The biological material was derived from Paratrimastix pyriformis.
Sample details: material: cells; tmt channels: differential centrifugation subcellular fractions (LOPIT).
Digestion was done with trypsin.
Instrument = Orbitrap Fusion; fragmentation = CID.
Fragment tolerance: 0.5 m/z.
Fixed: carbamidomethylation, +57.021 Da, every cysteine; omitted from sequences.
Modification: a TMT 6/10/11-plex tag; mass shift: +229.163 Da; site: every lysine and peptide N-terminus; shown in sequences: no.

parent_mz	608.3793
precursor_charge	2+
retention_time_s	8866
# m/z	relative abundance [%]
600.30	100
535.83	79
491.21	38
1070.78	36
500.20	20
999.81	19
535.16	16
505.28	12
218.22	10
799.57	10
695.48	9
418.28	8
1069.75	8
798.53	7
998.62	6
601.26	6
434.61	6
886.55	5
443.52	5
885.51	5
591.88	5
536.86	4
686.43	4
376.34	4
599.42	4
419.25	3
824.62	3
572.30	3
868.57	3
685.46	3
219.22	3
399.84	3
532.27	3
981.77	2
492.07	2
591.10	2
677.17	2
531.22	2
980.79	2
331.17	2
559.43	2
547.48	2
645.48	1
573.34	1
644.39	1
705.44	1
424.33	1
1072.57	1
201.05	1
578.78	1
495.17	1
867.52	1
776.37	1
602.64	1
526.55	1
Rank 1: GTALLLSLAQ
Certainty: very strong
Chemical formula: C52[13C]4H99N12[15N]O16
Share of listed intensity explained: 34%
Bonds covered: 6 of 9
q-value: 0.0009
Protein: Dynein-1-beta heavy chain (PAPYR_7517, A0ABQ8UCW4)
Species: Paratrimastix pyriformis
Precursor neutral mass: 1214.744 Da
Order taken from the database: G1-L4
Fragment ions: y2 218.22 | y4 418.28 | y4 13C 419.25 | y5 531.22 | b4 572.30 | b4 13C 573.34 | prec-H2O++ 599.42 | prec-NH3++ 600.30 | b5 685.46 | b6 798.53 | b7-NH3 868.57 | b7 885.51 | b8-H2O 980.79 | b8 998.62 | b9 1069.75